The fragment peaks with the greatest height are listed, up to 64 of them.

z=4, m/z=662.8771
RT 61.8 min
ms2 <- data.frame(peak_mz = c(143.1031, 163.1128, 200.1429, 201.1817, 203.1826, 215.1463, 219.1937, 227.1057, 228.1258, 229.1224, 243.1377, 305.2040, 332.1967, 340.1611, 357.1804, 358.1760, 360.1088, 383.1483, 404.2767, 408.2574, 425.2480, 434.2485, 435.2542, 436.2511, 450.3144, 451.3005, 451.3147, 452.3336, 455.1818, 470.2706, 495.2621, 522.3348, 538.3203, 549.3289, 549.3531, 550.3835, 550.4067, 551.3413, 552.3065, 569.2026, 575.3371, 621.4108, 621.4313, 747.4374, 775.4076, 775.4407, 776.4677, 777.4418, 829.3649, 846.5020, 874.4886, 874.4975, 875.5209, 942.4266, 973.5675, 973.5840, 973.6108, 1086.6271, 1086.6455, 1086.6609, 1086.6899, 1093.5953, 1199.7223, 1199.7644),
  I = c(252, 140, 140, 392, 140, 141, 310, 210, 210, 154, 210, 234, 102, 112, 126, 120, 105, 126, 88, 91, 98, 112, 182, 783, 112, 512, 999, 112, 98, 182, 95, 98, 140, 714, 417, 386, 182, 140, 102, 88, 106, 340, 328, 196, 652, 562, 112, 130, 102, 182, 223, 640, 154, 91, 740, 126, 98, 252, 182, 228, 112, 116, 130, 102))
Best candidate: (+304.21)-MLPEVVLLENIEDDLAVK(+304.21), 0.99
Calculated monoisotopic mass: 2647.4968 Da
Mass error: -6.6 ppm
Explained intensity: 42%
Bond coverage: 11 of 17
Measured neutral mass: 2647.479 Da
Residues whose order the peaks leave open: P3-E4, E9-I11, E12-L15
Peak labels:
| m/z | ion |
|---|---|
| 451.3147 | y(1) |
| 436.2511 | b(1) |
| 973.5675 | b(6) |
| 549.3289 | b(2) |
| 874.4975 | b(5) |
| 775.4407 | b(4) |
| 550.3835 | y(2) |
| 621.4313 | y(3) |
| 1086.6609 | b(7) |
| 747.4374 | a(4) |
| 846.5020 | a(5) |
| 538.3203 | internal-PEVVL |
| 1199.7223 | b(8) |
| 1093.5953 | y(7) |
| 408.2574 | a(1) |

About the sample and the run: The analysed material came from Arachis hypogaea. The sample: run type: fraction series; material: shell; extract: high-pH reversed-phase peptide fraction; itraq channels: mixed treatment conditions. Protease: trypsin. The data come from TripleTOF 5600.